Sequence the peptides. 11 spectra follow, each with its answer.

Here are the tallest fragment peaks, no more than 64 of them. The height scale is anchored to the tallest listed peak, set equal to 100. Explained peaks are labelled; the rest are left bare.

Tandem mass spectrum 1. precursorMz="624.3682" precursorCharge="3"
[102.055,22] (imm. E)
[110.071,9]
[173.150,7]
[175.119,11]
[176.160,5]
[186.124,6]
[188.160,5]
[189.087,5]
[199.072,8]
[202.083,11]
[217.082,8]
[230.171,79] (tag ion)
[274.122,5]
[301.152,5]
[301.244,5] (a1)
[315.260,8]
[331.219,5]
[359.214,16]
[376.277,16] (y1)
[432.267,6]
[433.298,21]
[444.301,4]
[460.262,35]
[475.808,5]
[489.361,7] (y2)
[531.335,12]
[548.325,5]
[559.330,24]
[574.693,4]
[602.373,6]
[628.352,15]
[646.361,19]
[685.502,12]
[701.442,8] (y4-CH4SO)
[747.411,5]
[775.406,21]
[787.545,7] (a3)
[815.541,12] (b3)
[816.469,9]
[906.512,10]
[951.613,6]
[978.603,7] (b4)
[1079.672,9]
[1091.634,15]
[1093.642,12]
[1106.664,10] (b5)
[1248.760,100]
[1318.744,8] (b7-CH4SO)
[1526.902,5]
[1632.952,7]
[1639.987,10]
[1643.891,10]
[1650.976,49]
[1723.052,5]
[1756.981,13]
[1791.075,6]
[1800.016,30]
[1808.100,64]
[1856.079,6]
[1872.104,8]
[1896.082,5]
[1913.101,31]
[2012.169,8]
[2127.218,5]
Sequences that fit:
  (tmt)-VK(tmt)EYQM(ox)ELK(tmt) (0.90)

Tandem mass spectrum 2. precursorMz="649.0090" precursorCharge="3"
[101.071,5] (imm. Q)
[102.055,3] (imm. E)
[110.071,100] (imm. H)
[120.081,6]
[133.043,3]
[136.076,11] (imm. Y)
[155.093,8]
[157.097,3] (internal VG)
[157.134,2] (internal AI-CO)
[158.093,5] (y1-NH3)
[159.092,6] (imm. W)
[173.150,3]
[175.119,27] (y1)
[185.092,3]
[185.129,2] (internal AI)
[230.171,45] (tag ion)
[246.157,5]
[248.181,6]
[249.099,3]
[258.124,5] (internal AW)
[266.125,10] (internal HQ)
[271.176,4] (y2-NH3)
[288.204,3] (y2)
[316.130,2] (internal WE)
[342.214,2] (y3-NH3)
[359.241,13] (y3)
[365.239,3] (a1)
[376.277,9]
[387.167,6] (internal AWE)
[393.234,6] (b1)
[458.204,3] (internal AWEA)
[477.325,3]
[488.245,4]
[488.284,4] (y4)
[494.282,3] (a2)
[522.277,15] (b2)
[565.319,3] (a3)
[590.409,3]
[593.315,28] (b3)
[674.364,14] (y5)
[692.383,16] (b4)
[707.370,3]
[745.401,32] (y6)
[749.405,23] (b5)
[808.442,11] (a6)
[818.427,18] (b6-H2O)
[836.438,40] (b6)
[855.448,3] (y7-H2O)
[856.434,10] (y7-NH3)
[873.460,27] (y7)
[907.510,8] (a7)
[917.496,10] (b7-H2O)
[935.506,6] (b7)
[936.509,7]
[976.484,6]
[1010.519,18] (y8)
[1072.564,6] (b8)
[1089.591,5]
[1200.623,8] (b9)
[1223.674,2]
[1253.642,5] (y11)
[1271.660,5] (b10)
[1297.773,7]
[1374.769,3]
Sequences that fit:
  (tmt)-YEAVGSVHQAWEAIR (0.99)

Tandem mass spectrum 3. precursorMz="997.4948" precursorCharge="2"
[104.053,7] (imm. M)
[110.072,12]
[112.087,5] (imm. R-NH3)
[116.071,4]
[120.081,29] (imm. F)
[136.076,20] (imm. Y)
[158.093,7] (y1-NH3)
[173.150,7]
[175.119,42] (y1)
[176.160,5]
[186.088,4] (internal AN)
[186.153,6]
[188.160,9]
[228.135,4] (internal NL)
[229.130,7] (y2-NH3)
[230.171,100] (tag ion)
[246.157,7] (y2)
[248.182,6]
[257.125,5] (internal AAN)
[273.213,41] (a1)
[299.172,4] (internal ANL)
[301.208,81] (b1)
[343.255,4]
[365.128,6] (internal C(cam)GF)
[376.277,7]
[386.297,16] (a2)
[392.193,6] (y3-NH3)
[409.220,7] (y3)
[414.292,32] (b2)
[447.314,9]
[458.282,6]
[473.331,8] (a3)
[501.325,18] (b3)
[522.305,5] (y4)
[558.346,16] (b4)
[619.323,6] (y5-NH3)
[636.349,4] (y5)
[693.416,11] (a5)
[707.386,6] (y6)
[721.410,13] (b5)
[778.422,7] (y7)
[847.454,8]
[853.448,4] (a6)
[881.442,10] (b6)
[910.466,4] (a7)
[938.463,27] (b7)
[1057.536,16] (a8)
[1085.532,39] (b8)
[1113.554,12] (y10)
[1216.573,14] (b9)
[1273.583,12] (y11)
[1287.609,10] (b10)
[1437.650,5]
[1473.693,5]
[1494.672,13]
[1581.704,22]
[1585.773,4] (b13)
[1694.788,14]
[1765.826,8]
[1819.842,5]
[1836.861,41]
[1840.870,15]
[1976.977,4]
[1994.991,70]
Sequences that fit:
  (tmt)-ALSGYC(cam)GFMAANLYAR (0.99)

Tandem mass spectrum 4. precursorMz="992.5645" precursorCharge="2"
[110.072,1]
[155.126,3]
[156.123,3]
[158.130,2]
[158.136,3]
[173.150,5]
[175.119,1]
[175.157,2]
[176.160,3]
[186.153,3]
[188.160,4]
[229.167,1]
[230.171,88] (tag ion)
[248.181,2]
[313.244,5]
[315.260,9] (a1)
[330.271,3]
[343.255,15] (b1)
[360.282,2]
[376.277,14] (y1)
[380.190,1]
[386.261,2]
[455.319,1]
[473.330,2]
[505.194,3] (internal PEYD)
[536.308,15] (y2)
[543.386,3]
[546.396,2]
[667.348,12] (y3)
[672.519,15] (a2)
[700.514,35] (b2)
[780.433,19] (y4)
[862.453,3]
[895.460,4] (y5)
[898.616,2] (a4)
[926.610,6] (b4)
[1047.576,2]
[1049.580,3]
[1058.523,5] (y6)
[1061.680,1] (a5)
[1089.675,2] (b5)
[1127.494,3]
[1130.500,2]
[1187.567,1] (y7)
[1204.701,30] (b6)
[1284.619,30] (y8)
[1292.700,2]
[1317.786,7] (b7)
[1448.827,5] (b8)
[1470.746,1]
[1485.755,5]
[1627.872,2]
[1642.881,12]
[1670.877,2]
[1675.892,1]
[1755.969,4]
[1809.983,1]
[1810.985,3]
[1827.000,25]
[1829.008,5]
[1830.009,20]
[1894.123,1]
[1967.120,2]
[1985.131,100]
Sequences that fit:
  (tmt)-LK(tmt)PEYDIMC(cam)K(tmt) (0.99)

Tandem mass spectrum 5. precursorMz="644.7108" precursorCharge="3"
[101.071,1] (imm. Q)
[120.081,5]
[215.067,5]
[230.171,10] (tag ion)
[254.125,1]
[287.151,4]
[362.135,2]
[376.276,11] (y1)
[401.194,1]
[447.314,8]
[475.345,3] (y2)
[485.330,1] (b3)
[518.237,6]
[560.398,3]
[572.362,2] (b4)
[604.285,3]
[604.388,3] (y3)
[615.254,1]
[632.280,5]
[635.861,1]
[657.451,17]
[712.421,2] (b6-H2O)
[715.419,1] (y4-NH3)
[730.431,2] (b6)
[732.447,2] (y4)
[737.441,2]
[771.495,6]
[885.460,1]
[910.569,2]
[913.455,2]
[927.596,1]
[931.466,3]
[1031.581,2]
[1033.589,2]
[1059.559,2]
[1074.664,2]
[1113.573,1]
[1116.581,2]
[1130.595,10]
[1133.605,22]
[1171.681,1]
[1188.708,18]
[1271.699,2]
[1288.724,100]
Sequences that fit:
  (tmt)-LAASASTQQLQEVK(tmt) (0.90)

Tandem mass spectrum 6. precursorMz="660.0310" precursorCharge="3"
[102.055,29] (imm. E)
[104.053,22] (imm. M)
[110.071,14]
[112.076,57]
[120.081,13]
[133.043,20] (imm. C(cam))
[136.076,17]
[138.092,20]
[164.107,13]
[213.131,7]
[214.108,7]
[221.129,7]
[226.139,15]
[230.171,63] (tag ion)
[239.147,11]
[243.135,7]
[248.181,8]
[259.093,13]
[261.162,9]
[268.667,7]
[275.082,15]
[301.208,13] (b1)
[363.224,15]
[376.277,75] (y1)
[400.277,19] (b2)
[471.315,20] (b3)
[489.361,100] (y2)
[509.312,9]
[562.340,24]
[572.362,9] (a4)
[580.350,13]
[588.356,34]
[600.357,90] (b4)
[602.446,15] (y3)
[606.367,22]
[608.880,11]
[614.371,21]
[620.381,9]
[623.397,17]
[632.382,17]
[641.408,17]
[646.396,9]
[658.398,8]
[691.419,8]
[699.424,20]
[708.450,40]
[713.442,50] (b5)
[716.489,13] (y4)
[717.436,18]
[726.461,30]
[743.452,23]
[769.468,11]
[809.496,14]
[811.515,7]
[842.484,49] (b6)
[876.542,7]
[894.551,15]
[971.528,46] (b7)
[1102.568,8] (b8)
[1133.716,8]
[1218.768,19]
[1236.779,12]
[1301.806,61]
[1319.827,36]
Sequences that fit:
  (tmt)-AVAEIEEMC(cam)NILK(tmt) (0.99)

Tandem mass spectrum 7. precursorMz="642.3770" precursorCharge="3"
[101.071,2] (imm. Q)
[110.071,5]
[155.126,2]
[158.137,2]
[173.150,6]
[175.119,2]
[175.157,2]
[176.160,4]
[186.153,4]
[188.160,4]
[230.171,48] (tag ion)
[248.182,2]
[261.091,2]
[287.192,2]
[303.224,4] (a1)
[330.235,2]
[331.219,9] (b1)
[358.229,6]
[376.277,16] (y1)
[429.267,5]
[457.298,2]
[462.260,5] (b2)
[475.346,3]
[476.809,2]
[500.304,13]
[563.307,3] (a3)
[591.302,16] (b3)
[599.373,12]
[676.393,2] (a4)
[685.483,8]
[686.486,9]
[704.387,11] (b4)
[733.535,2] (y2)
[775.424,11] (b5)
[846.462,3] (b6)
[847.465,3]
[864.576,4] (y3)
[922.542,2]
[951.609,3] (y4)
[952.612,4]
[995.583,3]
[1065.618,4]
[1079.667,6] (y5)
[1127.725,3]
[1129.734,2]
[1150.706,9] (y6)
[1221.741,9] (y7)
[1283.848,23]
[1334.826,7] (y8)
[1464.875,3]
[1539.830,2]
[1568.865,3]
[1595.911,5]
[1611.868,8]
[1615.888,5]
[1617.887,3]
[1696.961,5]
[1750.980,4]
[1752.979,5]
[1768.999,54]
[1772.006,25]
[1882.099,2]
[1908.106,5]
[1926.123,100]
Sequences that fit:
  (tmt)-TMELAAQSMK(tmt)K(tmt) (0.99)

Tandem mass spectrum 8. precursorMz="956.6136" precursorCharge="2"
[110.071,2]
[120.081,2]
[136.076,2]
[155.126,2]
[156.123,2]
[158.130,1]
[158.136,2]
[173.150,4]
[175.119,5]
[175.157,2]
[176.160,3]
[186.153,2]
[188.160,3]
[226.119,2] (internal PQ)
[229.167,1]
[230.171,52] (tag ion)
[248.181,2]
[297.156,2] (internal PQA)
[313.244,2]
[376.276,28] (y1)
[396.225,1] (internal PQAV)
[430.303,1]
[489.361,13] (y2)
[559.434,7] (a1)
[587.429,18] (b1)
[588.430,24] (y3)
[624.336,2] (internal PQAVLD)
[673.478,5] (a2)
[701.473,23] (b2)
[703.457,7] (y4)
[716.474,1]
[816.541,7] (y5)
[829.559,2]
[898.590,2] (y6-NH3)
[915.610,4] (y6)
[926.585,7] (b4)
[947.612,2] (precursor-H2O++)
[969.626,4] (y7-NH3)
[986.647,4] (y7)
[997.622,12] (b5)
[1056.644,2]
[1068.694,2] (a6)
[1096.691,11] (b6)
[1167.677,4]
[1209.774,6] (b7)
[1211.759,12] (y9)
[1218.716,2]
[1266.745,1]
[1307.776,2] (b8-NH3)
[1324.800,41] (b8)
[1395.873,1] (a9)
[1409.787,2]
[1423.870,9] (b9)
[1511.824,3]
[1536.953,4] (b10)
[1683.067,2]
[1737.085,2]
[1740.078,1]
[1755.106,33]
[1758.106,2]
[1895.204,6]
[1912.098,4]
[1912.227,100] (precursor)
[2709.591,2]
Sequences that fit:
  (tmt)-K(tmt)NPQAVLDVLK(tmt) (0.99)

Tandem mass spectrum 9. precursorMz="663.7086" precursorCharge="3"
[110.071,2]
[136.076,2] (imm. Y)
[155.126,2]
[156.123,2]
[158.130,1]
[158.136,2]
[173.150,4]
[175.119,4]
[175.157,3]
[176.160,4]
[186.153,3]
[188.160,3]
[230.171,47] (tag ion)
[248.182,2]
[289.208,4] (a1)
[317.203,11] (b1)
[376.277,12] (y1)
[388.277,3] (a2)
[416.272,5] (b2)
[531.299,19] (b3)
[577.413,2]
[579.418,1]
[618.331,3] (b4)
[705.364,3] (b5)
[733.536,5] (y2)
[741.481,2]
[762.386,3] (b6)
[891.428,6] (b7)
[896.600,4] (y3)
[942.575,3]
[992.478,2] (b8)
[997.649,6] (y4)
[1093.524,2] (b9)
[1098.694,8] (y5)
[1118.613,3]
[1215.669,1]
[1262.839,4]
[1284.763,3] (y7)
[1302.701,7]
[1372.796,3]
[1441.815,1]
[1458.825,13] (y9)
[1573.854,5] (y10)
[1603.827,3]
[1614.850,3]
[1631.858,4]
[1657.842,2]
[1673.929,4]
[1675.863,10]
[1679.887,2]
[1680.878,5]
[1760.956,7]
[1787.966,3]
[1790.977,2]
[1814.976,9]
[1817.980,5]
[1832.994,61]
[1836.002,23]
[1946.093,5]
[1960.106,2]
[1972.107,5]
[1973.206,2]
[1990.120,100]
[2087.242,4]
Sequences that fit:
  (tmt)-SVDSSGETTYK(tmt)K(tmt) (0.99)

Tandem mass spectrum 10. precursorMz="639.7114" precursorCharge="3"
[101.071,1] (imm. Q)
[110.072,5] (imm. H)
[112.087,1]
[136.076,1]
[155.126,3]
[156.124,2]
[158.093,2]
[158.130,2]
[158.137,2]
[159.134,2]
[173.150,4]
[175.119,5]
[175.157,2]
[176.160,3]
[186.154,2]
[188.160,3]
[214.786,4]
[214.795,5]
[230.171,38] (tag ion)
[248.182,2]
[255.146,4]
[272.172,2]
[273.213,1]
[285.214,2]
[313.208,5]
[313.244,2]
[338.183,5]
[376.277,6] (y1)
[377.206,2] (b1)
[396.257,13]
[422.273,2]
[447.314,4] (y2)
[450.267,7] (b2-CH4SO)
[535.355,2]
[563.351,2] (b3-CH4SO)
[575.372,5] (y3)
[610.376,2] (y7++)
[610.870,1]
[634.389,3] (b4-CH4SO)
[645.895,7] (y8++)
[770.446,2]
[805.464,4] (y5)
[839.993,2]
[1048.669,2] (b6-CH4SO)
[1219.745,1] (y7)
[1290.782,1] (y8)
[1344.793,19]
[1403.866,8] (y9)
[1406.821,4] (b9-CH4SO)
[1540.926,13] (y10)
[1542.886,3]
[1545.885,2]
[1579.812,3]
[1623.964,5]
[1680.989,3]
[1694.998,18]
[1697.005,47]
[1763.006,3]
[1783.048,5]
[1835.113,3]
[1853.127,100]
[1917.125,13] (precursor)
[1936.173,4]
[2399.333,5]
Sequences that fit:
  (tmt)-M(ox)HLAGK(tmt)TEQAK(tmt) (0.90)

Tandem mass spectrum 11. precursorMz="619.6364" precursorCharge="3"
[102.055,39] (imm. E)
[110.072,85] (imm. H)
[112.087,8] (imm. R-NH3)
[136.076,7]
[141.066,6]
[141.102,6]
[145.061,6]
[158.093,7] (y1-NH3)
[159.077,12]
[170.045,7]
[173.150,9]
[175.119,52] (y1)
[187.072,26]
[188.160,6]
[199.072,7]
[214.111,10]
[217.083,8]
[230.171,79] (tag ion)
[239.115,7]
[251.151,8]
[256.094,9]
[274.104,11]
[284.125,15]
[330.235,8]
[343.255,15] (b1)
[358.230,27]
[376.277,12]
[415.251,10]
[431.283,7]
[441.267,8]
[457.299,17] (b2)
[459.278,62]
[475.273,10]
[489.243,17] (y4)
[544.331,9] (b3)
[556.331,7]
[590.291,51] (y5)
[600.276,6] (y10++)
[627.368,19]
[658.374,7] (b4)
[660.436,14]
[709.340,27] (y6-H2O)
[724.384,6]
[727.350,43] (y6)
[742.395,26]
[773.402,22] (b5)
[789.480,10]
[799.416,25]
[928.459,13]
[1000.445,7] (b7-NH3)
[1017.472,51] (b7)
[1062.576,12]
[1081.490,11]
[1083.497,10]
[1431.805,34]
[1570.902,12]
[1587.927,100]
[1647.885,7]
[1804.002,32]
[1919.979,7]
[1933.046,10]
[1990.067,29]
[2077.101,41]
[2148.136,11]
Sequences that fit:
  (tmt)-LNSNDEDIHTANER (0.99)

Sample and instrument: The sample analysed here came from Homo sapiens. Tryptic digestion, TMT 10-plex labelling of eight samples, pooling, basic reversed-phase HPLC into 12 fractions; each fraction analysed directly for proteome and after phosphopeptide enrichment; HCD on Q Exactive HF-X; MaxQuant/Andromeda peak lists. Digestion: trypsin. Which instrument? Q Exactive HF-X. Note that fragments of known charge are reported as if singly charged.